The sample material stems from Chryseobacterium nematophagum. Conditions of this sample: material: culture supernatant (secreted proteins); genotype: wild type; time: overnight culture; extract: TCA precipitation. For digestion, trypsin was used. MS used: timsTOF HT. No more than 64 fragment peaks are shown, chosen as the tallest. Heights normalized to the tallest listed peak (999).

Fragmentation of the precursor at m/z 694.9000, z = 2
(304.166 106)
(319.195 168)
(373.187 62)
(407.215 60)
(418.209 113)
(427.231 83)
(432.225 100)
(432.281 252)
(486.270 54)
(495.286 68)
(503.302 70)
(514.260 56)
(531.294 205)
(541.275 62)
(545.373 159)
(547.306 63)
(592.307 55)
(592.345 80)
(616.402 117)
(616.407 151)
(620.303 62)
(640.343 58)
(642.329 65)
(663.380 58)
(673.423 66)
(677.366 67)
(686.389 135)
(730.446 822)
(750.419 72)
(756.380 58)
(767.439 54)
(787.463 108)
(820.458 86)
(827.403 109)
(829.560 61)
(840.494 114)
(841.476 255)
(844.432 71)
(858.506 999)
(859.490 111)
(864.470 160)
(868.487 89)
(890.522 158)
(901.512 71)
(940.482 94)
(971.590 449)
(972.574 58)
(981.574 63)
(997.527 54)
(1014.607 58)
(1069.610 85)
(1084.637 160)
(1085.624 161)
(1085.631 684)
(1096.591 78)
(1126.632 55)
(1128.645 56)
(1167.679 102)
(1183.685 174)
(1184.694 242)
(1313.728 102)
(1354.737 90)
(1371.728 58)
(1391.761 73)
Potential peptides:
1) GFVNLQNALIATK (confidence 99%)
Mods: none; Calculated mass: 1387.7823 Da; Matched intensity: 58%; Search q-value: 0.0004; Protein's organism: Chryseobacterium nematophagum; Precursor neutral mass: 1387.785 Da; Order not shown by the fragments: G1-F2, A11-K13
Fragment annotation: {"y3": 319.195, "y4": 432.281, "y6": 616.402, "y7": 730.446, "y8": 858.506, "y9": 971.590, "y10": 1085.631, "y11": 1184.694, "b3": 304.166, "b4": 418.209, "b5": 531.294, "b8": 844.432, "y8-H2O": 840.494, "y8-NH3": 841.476, "y11-NH3": 1167.679, "b6-NH3": 642.329, "b8-NH3": 827.403, "b9-NH3": 940.482, "p-NH3^2+": 686.389, "internal-LQNA": 427.231}